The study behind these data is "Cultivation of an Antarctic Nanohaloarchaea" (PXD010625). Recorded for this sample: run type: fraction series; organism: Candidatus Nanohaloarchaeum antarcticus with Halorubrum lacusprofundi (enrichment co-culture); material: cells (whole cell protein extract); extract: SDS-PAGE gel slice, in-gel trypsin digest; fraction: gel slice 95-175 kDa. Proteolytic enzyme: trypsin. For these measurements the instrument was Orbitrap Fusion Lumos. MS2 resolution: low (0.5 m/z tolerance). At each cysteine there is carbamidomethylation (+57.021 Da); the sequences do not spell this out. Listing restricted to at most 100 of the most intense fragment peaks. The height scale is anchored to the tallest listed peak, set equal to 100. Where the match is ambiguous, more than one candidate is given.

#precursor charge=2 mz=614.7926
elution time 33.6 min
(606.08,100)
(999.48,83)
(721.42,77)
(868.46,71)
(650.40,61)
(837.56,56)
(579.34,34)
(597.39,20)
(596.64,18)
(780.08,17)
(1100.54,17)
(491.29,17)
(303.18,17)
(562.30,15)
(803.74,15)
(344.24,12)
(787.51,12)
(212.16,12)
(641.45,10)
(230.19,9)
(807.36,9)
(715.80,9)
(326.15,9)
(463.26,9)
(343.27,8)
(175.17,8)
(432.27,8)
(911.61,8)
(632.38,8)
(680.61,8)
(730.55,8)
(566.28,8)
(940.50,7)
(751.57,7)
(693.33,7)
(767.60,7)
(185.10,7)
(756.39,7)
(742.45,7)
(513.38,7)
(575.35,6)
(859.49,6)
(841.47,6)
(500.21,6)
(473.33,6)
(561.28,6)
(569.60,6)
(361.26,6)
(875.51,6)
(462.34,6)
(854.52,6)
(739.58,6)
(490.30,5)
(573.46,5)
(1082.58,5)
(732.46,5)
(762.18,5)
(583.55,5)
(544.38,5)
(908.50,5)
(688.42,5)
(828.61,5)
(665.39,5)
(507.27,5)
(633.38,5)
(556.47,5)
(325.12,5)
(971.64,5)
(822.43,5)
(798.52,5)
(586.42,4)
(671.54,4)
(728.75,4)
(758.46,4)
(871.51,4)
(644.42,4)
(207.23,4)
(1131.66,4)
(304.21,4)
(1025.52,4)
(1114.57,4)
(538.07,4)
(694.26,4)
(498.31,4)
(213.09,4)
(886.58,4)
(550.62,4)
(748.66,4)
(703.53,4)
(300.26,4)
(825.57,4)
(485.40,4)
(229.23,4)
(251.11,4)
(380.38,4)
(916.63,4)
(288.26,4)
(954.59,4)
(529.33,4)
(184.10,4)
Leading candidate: QTMFAAFEQR
Estimated confidence: very high, 99%
Modified residues: none | Calculated monoisotopic mass: 1227.5706 Da | Precursor error: +0.0 ppm | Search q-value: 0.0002 | Order not shown by the fragments: A6-F7
Ions assigned:
606.08	parent-H2O++
999.48	y8+
721.42	y6+
868.46	y7+
650.40	y5+
579.34	y4+ or b5+
1100.54	y9+
491.29	b4-NH3+
303.18	y2+
562.30	b5-NH3+ or y4-NH3+
344.24	b3-NH3+
212.16	b2-H2O+
230.19	b2+
343.27	b3-H2O+
175.17	y1+
432.27	y3+
632.38	b6-H2O+ or y5-H2O+
490.30	b4-H2O+
1082.58	y9-H2O+
908.50	b8-H2O+